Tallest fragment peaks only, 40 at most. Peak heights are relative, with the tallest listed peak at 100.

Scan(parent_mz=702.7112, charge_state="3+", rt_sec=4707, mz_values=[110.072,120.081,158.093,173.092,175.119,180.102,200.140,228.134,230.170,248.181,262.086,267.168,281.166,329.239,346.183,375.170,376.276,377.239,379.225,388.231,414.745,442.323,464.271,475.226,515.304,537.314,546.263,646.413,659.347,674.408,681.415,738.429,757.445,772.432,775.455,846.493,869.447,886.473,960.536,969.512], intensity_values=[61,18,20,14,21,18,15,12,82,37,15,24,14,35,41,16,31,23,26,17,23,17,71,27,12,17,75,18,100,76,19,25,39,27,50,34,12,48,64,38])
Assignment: [+229.1629]-FSPLTANLM[+15.9949]NLLAENGR (secure)
Modifications: a TMT 6/10/11-plex tag on the N-terminus and oxidation on M9; Chemical formula: C89[13C]4H153N24[15N]O28S; Theoretical neutral mass: 2105.1142 Da; Precursor mass error: -1.2 ppm; Matched intensity: 72%; Cleavages seen: 13 of 16; Residues whose order the peaks leave open: P3-L4, L8-M9, N15-G16
Annotated peaks:
* 120.08 = imm. F
* 158.09 = y1-NH3
* 173.09 = internal TA
* 175.12 = y1
* 200.14 = internal NL-CO
* 228.13 = internal NL
* 230.17 = whole tag
* 262.09 = internal M[+15.9949]N
* 346.18 = y3
* 375.17 = internal NLM[+15.9949]
* 377.24 = b1
* 464.27 = b2
* 475.23 = y4
* 546.26 = y5
* 646.41 = a4
* 659.35 = y6
* 674.41 = b4
* 757.45 = b5-H2O
* 772.43 = y7
* 775.46 = b5
* 846.49 = b6
* 869.45 = y8-NH3
* 886.47 = y8
* 960.54 = b7
* 969.51 = y9-CH4SO

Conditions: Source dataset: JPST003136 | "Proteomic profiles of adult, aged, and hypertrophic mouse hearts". Organism: Mus musculus. The proteins underwent trypsin digestion. Spectra from Q Exactive, fragmentation method HCD.